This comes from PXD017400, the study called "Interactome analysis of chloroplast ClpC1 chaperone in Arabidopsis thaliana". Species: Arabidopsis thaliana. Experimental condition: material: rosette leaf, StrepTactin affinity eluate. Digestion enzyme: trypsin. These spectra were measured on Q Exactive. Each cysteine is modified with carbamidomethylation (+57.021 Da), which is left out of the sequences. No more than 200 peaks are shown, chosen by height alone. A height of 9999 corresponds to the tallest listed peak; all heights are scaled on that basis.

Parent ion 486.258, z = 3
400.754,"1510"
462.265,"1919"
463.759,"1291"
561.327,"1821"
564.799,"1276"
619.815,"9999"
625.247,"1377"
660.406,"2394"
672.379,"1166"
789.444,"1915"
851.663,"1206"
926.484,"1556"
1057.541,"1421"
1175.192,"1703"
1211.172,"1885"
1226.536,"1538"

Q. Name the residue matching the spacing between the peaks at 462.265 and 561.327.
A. Gap 99.062: valine (V), residue mass 99.068.

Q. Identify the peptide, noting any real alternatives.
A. TVQAMHEVVLSSR (0.99)

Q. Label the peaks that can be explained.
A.
462.265 → y4
561.327 → y5 +V
660.406 → y6 +V
789.444 → y7 +E
926.484 → y8 +H
463.759 → y8(2+)
1057.541 → y9 +M
564.799 → y10(2+) +A
619.815 → y11-H2O(2+)